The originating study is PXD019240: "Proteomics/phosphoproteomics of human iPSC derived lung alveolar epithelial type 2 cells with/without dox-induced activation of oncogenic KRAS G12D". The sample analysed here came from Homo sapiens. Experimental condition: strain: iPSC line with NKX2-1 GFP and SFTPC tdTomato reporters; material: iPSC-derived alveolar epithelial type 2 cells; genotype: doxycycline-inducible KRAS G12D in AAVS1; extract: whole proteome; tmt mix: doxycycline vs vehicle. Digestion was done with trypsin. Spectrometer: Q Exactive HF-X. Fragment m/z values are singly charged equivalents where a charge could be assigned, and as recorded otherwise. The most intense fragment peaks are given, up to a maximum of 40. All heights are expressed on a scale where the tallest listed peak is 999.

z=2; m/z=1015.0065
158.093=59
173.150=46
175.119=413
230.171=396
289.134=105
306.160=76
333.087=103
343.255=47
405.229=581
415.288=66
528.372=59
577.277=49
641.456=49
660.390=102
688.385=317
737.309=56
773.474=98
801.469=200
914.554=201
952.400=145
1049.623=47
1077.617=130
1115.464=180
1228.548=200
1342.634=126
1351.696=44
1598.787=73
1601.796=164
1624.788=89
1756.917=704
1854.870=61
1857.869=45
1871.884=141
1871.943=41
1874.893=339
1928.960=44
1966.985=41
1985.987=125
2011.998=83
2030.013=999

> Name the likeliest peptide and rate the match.
TGDGK[+229.1629]ILYSQC[+57.0215]GDVMR (prob. 0.99)

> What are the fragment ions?
158.093 y1-NH3
175.119 y1
230.171 intact tag
289.134 y2-NH3
306.160 y2
333.087 int(C[+57.0215]GD)
405.229 y3
415.288 int(GK[+229.1629])
528.372 int(GK[+229.1629]I)
577.277 y5
641.456 int(GK[+229.1629]IL)
660.390 a5
688.385 b5
737.309 y6
773.474 a6
801.469 b6
914.554 b7
952.400 y8
1049.623 a8
1077.617 b8
1115.464 y9
1228.548 y10
1624.788 b13

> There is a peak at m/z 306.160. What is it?
m/z 306.160 corresponds to y2, i.e. the last 2 residues (MR), charge 1+.

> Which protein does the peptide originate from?
Myosin light polypeptide 6 (MYL6, P60660), residues 22 to 37.

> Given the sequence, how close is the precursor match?
Taking 1015.0058 as the calculated m/z, the error equals +0.6 ppm.

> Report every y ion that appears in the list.
y1, y2, y3, y5, y6, y8, y9 and y10.